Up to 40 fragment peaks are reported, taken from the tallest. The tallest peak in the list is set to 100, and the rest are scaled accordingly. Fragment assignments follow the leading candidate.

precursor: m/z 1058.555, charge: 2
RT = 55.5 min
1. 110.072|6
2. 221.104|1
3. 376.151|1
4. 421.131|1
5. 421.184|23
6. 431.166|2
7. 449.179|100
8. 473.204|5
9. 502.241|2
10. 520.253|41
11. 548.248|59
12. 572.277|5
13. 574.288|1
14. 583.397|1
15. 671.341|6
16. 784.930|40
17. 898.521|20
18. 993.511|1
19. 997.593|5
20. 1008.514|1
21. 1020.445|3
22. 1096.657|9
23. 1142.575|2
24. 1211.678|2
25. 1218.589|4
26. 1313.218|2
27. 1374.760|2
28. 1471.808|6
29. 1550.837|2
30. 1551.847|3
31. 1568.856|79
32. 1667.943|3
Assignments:
- 583.40: y5
- 898.52: y8 +PSM
- 997.59: y9 +V
- 1096.66: y10 +V
- 1211.68: y11 +D
- 1374.76: y12 +Y
- 1471.81: y13 +P
- 1568.86: y14 +P
- 784.93: y14(2+)
- 1667.94: y15 +V
- 449.18: b4
- 548.25: b5 +V
- 1020.45: b9
- 1218.59: b11 +VV
- 1550.84: y14-H2O
- 1551.85: y14-NH3
- 431.17: b4-H2O
- 421.18: a4
- 520.25: a5
- 376.15: internal PYD
- 473.20: internal PPYD
- 572.28: internal PPYDV
- 574.29: internal PYDVV
- 671.34: internal PPYDVV
- 110.07: imm H
Sequence: (pyro)-QAEHVPPYDVVPSMRPVVL [high]
Elemental formula: C97H150N24O27S
Matched intensity: 97%
Bonds covered: 9 of 18
Neutral mass: 2115.095 Da
Order not shown by the fragments: Q1-H4, P12-M14, R15-L19

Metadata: The sample comes from Homo sapiens. Peptides were fragmented with HCD.